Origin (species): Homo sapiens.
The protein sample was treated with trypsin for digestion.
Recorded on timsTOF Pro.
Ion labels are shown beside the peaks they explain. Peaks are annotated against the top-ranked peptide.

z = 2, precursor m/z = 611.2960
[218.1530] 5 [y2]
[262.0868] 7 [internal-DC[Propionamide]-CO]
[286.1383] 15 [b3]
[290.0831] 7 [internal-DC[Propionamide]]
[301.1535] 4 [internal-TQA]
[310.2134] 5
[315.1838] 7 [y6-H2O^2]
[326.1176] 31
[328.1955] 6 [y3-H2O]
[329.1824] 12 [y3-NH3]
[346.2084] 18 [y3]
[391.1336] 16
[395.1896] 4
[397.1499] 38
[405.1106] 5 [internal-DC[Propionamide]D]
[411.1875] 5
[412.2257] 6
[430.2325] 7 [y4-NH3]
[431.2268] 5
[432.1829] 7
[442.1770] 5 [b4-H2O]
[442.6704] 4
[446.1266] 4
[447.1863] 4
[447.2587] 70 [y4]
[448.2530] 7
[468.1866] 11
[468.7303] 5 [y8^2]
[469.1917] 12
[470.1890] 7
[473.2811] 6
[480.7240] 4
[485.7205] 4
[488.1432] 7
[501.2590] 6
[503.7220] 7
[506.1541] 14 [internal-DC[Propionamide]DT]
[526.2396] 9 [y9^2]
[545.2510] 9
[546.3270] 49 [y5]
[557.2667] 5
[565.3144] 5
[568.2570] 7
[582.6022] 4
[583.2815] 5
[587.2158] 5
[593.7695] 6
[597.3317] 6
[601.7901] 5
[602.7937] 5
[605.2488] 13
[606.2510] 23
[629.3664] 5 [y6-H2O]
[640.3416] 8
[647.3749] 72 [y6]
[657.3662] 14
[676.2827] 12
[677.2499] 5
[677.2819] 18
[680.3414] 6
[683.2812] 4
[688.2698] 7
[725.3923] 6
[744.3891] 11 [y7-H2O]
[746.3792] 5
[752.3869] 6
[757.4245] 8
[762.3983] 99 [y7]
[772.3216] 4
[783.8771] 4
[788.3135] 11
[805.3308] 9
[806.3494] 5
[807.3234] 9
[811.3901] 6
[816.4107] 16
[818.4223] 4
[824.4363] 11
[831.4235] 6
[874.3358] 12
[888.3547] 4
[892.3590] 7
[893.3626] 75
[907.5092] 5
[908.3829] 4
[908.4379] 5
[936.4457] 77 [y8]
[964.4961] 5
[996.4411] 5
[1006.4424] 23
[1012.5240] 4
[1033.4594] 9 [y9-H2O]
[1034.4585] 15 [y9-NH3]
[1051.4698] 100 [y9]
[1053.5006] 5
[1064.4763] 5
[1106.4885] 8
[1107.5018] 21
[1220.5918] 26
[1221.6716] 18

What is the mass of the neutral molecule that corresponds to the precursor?
1220.577 Da, obtained as 2 × (m/z − 1.00728).

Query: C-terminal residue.
That is lysine (K).

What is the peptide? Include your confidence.
1. GLDC[Propionamide]DTVTQAK: 99%

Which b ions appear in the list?
b3.